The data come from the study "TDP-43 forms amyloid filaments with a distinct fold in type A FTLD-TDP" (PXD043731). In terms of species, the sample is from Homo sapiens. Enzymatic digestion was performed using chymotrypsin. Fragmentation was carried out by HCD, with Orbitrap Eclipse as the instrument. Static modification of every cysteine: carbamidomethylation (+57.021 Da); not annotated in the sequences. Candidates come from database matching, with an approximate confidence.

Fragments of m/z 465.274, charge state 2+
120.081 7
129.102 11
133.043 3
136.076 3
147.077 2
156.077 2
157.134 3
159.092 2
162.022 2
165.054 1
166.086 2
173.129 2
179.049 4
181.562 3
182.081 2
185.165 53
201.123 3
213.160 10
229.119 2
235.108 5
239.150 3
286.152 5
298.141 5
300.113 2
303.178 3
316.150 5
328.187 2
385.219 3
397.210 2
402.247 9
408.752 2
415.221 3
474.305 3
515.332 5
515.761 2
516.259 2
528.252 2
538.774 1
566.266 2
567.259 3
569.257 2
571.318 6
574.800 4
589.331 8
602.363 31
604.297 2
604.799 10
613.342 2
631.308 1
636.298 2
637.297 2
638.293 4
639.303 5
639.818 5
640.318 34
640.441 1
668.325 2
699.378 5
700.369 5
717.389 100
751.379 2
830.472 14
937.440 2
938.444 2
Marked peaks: 147.077 is y1; 173.129 is SI-CO internal; 185.165 is a2; 201.123 is SI internal; 213.160 is b2; 229.119 is ID internal; 286.152 is y2-NH3; 298.141 is IDS-H2O internal; 303.178 is y2; 316.150 is IDS internal; 328.187 is b3; 385.219 is y3-NH3; 397.210 is b4-H2O; 402.247 is y3; 415.221 is b4; 515.332 is y4; 602.363 is y5; 699.378 is y6-H2O; 700.369 is y6-NH3; 717.389 is y6; 830.472 is y7
ID: VIDSIVRQ (favoured, 70%); else LVDSIVRQ (outside chance, 30%)